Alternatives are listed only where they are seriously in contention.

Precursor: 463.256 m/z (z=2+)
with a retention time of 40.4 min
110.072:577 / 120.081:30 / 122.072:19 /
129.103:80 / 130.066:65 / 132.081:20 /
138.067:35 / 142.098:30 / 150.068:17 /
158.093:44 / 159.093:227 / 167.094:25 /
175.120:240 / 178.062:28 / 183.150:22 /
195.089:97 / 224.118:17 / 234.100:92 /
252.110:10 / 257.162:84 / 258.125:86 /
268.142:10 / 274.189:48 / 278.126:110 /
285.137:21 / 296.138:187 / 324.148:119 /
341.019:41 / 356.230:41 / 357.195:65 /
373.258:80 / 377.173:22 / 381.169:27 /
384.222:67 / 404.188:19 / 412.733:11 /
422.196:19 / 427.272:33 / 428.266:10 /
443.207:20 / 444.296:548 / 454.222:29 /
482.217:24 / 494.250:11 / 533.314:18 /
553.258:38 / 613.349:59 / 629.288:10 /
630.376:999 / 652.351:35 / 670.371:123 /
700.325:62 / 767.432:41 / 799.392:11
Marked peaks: 175.120 -> y1+; 274.189 -> y2+; 373.258 -> y3+; 444.296 -> y4+; 630.376 -> y5+; 767.432 -> y6+; 384.222 -> y6++; 412.733 -> y7++; 296.138 -> b3+; 482.217 -> b4+; 553.258 -> b5+; 158.093 -> y1-NH3+; 257.162 -> y2-NH3+; 356.230 -> y3-NH3+; 427.272 -> y4-NH3+; 613.349 -> y5-NH3+; 278.126 -> b3-H2O+; 268.142 -> a3+; 454.222 -> a4+; 167.094 -> GH-CO internal; 195.089 -> GH internal; 258.125 -> WA internal; 324.148 -> HW internal; 357.195 -> WAV internal; 381.169 -> GHW internal; 110.072 -> imm(H); 159.093 -> imm(W)
Call: TGHWAVVR
Confidence in the match: very high
Also possible: none in contention
Modified residues: none
Molecular formula: C42H64N14O10
Monoisotopic mass: 924.4930 Da
From protein: Endonuclease/exonuclease/phosphatase family domain-containing protein 1 (EEPD1, Q7L9B9)
Residues: 503-510
Organism: Homo sapiens

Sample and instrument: Sampled organism(s): Homo sapiens. Fragmentation type: HCD.